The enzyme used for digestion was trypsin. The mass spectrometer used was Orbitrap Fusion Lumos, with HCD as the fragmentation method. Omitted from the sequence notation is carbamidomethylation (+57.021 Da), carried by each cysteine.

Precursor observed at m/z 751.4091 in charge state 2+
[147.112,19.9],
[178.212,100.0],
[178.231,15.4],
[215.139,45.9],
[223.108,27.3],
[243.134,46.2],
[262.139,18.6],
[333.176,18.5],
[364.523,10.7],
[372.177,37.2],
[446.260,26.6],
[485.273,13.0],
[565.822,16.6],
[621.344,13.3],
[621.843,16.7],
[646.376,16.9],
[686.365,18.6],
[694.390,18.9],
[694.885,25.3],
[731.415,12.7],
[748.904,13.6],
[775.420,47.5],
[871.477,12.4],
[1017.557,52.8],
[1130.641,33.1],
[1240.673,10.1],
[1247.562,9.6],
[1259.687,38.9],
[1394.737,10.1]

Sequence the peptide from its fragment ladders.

Precursor m/z 751.4091, charge 2+, neutral mass 1500.804 Da.

y series, C-terminal residue first, counted from water plus a proton (19.018):
y1 147.112: +128.094 = K
y2 262.139: +115.027 = D
y3 333.176: +71.037 = A
y4 446.260: +113.084 = L/I
y6 646.376: +200.116 = a gap that may be L/I + S, or T + V (this step gives no order)
y7 775.420: +129.044 = E
y(n) 1017.557: +242.137 = a gap that may be E + L/I, or K + N (this step gives no order)
y(n) 1130.641: +113.084 = L/I
y(n) 1259.687: +129.046 = E
Spacing between the final y ion and MH+: 242.12 = a gap that may be E + L/I, or K + N (this step gives no order)

b ladder, starting at 1.007 for a proton, read from the N-terminus:
b2 243.134: +242.127 = a gap that may be E + L/I, or K + N (this step gives no order)
b3 372.177: +129.043 = E
b(n) 1240.673: +868.496 = residues not identified by this step
Gap between the last b ion and the whole peptide (MH+, less water): 243.13 = a gap that may be D + K, or R + S (this step gives no order)

Partial sequence: [242.127]EL[242.137]E[200.116]LADK. Read L as L or I.

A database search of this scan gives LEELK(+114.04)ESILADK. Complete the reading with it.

- LE: calculated 242.127, observed 242.127
- K(+114.04): calculated 242.138, observed 242.137
- SI: calculated 200.116, observed 200.116
Its calculated mass is 1500.804 Da, and the precursor gives 1500.804.

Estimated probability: 99%
Labelled peaks: 147.11 [y1] | 262.14 [y2] | 333.18 [y3] | 446.26 [y4] | 646.38 [y6] | 775.42 [y7] | 1017.56 [y8] | 1130.64 [y9] | 565.82 [y9++] | 1259.69 [y10] | 243.13 [b2] | 372.18 [b3] | 1240.67 [b10] | 621.34 [y10-H2O++] | 215.14 [a2] | 485.27 [int(ELK(+114.04))] | 621.84 [y10-H2O++ 13C]